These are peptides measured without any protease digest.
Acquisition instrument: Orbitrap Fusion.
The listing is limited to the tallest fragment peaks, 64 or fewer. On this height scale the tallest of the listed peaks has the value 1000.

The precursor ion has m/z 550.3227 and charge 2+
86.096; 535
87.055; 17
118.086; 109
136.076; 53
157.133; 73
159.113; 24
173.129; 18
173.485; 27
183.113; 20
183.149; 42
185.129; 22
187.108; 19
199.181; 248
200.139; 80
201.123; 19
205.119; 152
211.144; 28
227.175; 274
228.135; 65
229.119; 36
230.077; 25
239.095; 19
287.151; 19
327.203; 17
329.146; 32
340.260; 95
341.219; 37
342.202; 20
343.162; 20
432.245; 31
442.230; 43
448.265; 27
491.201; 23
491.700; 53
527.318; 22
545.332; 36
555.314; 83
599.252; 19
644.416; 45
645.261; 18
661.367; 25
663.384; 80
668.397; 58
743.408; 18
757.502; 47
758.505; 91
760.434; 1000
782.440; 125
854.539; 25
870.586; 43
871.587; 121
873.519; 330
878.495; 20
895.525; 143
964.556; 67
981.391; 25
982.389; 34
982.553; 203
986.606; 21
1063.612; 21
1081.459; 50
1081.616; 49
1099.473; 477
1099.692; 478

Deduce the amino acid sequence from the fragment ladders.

Precursor (2+) at m/z 550.3227: neutral mass 1098.631 Da.

From a start of water plus a proton (19.018), the y ions read from the C-terminal end:
y1 118.086: +99.068 = V
y2 205.119: +87.033 = S
y4 432.245: +227.126 = maybe A + R, or L/I + N, or Q + V; order not shown
y5 545.332: +113.087 = L/I
From the end of the y ladder to the whole peptide (MH+): 554.31 = residues not identified by this step

With a proton (1.007) as the starting point, the b ladder from the N-terminus reads:
b2 227.175: +226.168 = possibly L/I + L/I
b3 342.202: +115.027 = D
b? 555.314: +213.112 = maybe G + R, or N + V; order not shown
b? 668.397: +113.083 = L/I
b? 782.440: +114.043 = N
b? 895.525: +113.085 = L/I
b? 982.553: +87.028 = S
Delta (MH+ - H2O - last b): 99.07 = V

From these steps alone: [226.168]D[213.112]LNLSV. L stands for leucine or isoleucine, which have the same mass.

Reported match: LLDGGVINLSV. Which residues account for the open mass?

226.168 = LL (calculated 226.168)
213.112 = GGV (calculated 213.111)
Peptide mass: 1098.628 Da (calculated).

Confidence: confident
Fragment annotation: 86.10 imm. L/I, 227.18 b2, 199.18 a2, 982.55 b10, 205.12 y2, 895.53 b9, 782.44 b8, 118.09 y1, 555.31 b6, 668.40 b7, 341.22 int. INL, 545.33 y5, 329.15 int. DGGV, 432.25 y4, 230.08 int. DGG, 527.32 y5-H2O, 342.20 b3, 878.50 b9-NH3, 343.16 int. LDGG, 187.11 y2-H2O, 87.06 imm. N, 327.20 int. VIN